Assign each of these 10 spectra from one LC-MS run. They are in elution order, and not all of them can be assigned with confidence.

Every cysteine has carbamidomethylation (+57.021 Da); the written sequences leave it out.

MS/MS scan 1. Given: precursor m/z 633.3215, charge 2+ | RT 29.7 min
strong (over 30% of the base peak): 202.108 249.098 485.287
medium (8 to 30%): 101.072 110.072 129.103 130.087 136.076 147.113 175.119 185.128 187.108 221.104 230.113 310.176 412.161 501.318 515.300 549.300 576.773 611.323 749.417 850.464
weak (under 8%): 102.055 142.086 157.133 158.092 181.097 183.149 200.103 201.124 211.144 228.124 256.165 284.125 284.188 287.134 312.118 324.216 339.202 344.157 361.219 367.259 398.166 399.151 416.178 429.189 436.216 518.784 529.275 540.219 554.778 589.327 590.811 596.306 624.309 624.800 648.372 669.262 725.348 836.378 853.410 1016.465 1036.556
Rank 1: QASETGSDSKKK (prob. 75%)
Ion assignments:
- 101.072: a1
- 102.055: imm(E)
- 129.103: y1-H2O
- 130.087: y1-NH3
- 147.113: y1
- 200.103: b2
- 287.134: b3
- 398.166: b4-H2O
- 399.151: b4-NH3
- 416.178: b4
- 749.417: y7
- 850.464: y8

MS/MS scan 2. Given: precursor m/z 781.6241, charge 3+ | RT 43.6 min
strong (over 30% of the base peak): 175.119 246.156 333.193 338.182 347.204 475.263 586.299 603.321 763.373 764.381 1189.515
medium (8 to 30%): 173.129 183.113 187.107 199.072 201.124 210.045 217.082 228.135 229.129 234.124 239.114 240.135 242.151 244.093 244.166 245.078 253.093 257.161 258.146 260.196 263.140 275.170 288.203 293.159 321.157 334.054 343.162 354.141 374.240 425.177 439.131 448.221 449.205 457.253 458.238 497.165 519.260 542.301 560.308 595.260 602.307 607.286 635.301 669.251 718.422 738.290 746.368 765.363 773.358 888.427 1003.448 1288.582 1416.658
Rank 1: unidentified

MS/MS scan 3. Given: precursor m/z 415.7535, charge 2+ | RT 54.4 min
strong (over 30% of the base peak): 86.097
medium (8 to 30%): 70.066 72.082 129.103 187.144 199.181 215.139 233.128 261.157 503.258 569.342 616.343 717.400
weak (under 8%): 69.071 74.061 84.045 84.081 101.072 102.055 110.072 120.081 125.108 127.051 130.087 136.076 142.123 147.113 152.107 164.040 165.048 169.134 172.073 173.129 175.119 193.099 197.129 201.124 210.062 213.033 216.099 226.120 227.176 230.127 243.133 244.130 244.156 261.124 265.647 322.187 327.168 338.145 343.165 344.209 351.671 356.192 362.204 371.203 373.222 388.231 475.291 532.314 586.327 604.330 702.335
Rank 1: ILELTNK (prob. 95%)
Monoisotopic mass: 829.4909 Da
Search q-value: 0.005
Protein's organism: Caenorhabditis elegans
Residues the ladder does not order: none
Ion assignments:
- 74.061: imm(T)
- 84.045: imm(E-H2O)
- 84.081: imm(K-NH3)
- 86.097: imm(L/I)
- 102.055: imm(E)
- 129.103: y1-H2O
- 130.087: y1-NH3
- 147.113: y1
- 187.144: internal LT-CO
- 197.129: internal LT-H2O
- 199.181: a2
- 215.139: internal LT
- 216.099: internal TN
- 227.176: b2
- 243.133: internal LE
- 244.130: y2-NH3
- 261.157: y2
- 362.204: y3
- 475.291: y4
- 604.330: y5

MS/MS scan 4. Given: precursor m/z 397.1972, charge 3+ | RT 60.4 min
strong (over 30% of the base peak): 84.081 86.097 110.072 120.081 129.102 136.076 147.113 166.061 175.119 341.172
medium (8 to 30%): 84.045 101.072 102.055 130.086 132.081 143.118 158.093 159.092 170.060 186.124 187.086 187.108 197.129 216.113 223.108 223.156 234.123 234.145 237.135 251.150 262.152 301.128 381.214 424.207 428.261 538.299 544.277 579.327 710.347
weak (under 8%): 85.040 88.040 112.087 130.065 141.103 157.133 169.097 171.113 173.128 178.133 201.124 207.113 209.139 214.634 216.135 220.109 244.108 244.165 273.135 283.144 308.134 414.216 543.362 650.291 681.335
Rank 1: GWVHGDLYSR (prob. 85%)
Monoisotopic mass: 1188.5676 Da
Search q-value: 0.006
Residues the ladder does not order: G1-W2, G5-D6, L7-Y8
Ion assignments:
- 86.097: imm(L/I)
- 88.040: imm(D)
- 110.072: imm(H)
- 112.087: imm(R-NH3)
- 136.076: imm(Y)
- 158.093: y1-NH3
- 159.092: imm(W)
- 175.119: y1
- 216.113: a2
- 244.108: b2
- 262.152: y2
- 424.207: y7^2
- 538.299: y4
- 710.347: y6

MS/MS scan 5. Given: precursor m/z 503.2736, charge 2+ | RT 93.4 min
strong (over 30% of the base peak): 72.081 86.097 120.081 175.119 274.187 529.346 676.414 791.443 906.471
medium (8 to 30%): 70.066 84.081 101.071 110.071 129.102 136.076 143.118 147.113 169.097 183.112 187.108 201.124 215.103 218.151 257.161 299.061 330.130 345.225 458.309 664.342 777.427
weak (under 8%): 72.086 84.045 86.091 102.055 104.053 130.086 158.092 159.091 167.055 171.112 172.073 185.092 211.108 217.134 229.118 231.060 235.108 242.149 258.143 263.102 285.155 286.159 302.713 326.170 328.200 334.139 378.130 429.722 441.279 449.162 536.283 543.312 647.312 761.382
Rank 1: EVLQFDVR (prob. 80%)
Ion assignments:
- 72.081: imm(V)
- 84.045: imm(E-H2O)
- 86.097: imm(L/I)
- 101.071: imm(Q)
- 102.055: a1
- 120.081: imm(F)
- 158.092: y1-NH3
- 175.119: y1
- 187.108: internal DV-CO
- 201.124: a2
- 211.108: b2-H2O
- 215.103: internal DV
- 229.118: b2
- 235.108: internal FD-CO
- 242.149: internal LQ
- 257.161: y2-NH3
- 263.102: internal FD
- 274.187: y2
- 536.283: y4
- 647.312: y5-NH3
- 664.342: y5
- 777.427: y6

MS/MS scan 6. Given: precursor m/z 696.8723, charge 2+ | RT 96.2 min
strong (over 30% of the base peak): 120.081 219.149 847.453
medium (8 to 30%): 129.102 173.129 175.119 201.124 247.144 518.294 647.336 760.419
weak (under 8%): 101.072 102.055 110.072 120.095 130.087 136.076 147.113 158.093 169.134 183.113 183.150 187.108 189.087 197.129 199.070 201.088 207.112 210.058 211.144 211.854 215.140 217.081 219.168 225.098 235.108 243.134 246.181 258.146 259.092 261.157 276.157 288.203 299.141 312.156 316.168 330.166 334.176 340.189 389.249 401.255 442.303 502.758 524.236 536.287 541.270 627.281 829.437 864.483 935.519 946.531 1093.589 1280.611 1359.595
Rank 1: unknown

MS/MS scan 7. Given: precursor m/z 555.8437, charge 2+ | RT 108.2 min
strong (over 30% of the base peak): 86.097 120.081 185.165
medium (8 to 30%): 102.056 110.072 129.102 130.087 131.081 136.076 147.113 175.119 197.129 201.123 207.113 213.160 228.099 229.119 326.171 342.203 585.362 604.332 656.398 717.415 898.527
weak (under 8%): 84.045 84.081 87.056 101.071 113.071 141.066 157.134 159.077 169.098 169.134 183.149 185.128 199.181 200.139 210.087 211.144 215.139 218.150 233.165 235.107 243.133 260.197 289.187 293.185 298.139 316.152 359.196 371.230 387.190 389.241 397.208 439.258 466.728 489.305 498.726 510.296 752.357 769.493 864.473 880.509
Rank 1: IVEIAPVEIK (prob. 98%)
Monoisotopic mass: 1109.6696 Da
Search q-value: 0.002
Protein's organism: Caenorhabditis elegans
Residues the ladder does not order: I1-V2, P6-V7
Ion assignments:
- 84.045: imm(E-H2O)
- 84.081: imm(K-NH3)
- 86.097: imm(L/I)
- 102.056: imm(E)
- 129.102: y1-H2O
- 130.087: y1-NH3
- 147.113: y1
- 157.134: internal IA-CO
- 169.098: internal AP
- 169.134: internal PV-CO
- 185.128: internal IA
- 185.165: a2
- 197.129: internal PV
- 201.123: internal VE-CO
- 213.160: b2
- 215.139: internal EI-CO
- 229.119: internal VE
- 243.133: internal EI
- 260.197: y2
- 293.185: y5^2
- 326.171: internal PVE
- 342.203: b3
- 371.230: y3-H2O
- 389.241: y3
- 397.208: internal APVE
- 439.258: internal PVEI
- 585.362: y5
- 656.398: y6
- 880.509: y8-H2O
- 898.527: y8
Likely also present: GTSFLDSLAAK [z=2] - b2 159.077, y2 218.150, y3 289.187, y5 489.305, y6 604.332, y7 717.415

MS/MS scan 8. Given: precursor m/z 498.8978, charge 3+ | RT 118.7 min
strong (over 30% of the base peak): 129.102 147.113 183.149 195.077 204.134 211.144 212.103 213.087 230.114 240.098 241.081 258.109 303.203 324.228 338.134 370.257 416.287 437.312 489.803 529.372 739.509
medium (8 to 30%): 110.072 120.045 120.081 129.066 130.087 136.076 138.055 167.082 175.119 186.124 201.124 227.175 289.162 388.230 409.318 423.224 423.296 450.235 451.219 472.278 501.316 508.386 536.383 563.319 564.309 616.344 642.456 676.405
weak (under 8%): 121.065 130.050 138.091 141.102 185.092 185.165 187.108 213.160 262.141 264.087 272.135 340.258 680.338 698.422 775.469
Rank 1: unidentified

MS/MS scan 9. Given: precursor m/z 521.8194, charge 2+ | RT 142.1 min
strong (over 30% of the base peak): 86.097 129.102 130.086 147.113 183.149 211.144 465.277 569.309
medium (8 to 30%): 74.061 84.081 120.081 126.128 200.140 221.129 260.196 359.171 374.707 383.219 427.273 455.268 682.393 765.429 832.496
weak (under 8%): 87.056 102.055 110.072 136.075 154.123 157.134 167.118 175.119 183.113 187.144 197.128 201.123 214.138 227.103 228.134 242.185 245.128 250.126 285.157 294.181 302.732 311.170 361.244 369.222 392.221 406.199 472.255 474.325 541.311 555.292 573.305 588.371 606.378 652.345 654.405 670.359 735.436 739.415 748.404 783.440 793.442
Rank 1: VQMLPLTLK (prob. 65%)
Ion assignments:
- 74.061: imm(T)
- 84.081: imm(K-NH3)
- 86.097: imm(L/I)
- 129.102: y1-H2O
- 130.086: y1-NH3
- 147.113: y1
- 183.149: internal LP-CO
- 200.140: a2
- 211.144: internal LP
- 228.134: b2
- 242.185: y2-H2O
- 260.196: y2
- 359.171: b3
- 361.244: y3
- 455.268: internal MLPL
- 472.255: b4
- 474.325: y4
- 541.311: a5
- 569.309: b5
- 682.393: b6
- 765.429: b7-H2O
- 783.440: b7

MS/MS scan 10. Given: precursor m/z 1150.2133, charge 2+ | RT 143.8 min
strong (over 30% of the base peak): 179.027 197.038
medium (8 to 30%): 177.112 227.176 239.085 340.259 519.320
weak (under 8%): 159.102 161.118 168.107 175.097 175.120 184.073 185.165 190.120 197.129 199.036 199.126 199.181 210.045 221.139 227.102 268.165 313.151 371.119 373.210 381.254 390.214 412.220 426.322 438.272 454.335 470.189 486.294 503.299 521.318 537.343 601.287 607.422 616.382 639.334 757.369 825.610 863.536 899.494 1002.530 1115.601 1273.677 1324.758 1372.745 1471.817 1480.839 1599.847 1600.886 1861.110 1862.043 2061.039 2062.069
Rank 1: LILVPVAIGVLAAAVWNLLPEK (prob. 80%)
Ion assignments:
- 199.181: a2
- 227.176: b2
- 340.259: b3
- 373.210: y3
- 486.294: y4
- 899.494: y7
- 1324.758: y12
- 1480.839: y14
- 1861.110: y18
Likely also present: DEGSVLVQVVSAIGEEAILGWK [z=2] - y3 390.214, y4 503.299, y5 616.382, y9 1002.530, y12 1273.677, y13 1372.745, y14 1471.817

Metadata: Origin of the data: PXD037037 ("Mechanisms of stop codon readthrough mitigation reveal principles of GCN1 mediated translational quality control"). Organisms in this study: Caenorhabditis elegans and Homo sapiens. The digest was prepared with trypsin. Mass spectrometer Q Exactive HF, fragmentation HCD.